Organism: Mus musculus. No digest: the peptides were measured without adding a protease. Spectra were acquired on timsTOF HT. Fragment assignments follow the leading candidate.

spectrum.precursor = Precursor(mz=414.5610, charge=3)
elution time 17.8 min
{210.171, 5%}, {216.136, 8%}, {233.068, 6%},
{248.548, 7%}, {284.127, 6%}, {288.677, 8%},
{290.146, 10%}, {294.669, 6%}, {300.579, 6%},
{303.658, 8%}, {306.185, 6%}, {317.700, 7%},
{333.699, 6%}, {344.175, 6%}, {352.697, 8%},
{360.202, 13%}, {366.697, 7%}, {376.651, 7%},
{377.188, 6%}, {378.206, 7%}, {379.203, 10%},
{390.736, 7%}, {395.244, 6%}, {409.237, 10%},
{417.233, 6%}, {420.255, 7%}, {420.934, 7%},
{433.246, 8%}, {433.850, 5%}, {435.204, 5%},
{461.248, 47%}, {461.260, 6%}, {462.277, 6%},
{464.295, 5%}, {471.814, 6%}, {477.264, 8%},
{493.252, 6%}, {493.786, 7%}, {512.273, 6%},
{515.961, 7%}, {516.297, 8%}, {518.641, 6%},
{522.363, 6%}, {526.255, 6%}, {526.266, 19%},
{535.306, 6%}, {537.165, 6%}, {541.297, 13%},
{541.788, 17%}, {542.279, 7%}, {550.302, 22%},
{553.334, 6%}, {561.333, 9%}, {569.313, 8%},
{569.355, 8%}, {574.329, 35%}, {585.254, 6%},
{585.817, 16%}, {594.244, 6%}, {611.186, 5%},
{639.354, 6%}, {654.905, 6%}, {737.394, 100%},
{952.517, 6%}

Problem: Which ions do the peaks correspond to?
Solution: 216.136 -> SK internal, 290.146 -> b3, 360.202 -> y3, 377.188 -> b4, 378.206 -> YLT internal, 433.246 -> y7²⁺, 461.248 -> y4, 477.264 -> b9²⁺, 526.266 -> FSKY internal, 541.297 -> y9-H2O²⁺, 541.788 -> y9-NH3²⁺, 550.302 -> y9²⁺, 574.329 -> y5, 585.817 -> y10²⁺, 737.394 -> y6, 952.517 -> y8

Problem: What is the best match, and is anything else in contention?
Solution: AAFSKYLTARN
Posterior probability: 0.99

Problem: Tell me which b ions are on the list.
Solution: b3, b4 and b9.